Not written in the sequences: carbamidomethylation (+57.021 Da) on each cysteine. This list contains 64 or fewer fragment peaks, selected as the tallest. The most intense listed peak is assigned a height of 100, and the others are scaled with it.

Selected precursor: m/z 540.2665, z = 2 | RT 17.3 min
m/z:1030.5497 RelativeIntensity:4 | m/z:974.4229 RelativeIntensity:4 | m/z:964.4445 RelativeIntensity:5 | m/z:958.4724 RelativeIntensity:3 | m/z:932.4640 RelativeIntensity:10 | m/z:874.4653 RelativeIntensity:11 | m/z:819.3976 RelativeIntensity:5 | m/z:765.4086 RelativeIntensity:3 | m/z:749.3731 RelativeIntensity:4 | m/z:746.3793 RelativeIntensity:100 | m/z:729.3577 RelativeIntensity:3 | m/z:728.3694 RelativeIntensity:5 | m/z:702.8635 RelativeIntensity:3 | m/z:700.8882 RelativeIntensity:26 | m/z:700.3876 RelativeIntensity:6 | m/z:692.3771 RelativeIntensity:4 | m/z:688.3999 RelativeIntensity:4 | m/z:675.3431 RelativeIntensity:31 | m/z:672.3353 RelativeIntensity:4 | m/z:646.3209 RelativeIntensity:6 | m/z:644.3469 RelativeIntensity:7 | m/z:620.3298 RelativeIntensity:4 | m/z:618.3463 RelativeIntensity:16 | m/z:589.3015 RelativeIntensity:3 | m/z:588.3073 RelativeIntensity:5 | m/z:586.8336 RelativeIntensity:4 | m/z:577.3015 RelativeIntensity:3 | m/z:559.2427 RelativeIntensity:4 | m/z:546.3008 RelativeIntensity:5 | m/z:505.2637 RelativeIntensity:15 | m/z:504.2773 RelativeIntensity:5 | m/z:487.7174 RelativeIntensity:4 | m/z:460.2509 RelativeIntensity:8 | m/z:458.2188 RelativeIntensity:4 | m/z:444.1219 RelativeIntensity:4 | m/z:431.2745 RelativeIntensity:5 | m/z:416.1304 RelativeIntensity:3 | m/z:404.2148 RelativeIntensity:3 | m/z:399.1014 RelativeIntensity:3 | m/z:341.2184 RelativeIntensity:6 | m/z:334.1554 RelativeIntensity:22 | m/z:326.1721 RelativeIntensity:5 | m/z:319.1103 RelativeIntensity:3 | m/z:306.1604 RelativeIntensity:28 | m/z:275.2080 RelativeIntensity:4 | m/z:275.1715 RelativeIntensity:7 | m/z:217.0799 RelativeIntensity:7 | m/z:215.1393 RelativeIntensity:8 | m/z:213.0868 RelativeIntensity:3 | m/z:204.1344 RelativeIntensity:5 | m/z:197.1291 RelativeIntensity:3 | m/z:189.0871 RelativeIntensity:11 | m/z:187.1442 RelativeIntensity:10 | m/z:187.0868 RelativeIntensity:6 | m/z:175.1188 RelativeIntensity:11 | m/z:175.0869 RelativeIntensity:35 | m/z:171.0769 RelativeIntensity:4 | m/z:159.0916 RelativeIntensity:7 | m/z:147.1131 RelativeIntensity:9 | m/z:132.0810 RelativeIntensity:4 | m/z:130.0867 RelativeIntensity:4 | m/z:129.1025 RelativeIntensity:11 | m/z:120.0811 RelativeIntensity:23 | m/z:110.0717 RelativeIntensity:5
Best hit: FWASQGVER
Confidence in the match: 99%
Elemental formula: C49H70N14O14 | Calculated mass: 1078.5196 Da | Mass error: -1.1 ppm | Share of listed intensity explained: 44% | Bonds covered: 6 of 8 | Protein's organism: Vibrio cholerae
Explained peaks: 746.3793 (y7) | 675.3431 (y6) | 306.1604 (a2) | 120.0811 (immonium F) | 334.1554 (b2) | 175.1188 (y1) | 932.4640 (y8) | 460.2509 (y4) | 159.0916 (immonium W) | 728.3694 (y7-H2O) | 588.3073 (y5) | 458.2188 (y8-NH3 2+) | 729.3577 (y7-NH3)
Apparently also in the isolation window: ITLNM[Oxidation]GVGEAINDKK [z=3] - 147.1131 (y1) | 215.1393 (b2) | 275.2080 (y2) | 504.2773 (y4) | 589.3015 (b5) | 646.3209 (b6) | 688.3999 (y6) | 874.4653 (y8) | 1030.5497 (y10)

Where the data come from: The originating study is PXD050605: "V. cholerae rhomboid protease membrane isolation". Sampled organism(s): Vibrio cholerae O1 biovar El Tor str. N16961. Membrane fractions of Vibrio cholerae wild type, a glpG deletion mutant and an rssP insertion mutant were compared by label-free proteomics. The aim was to find proteins that need the rhomboid proteases GlpG or RssP for membrane localization. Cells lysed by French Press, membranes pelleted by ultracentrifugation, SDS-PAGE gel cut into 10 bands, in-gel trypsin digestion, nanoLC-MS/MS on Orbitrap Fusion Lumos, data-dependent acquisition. Conditions of this sample: strain: N16961; material: membrane fraction; fraction: gel band 10. Digestion protease: trypsin. Data acquired on Orbitrap Fusion Lumos.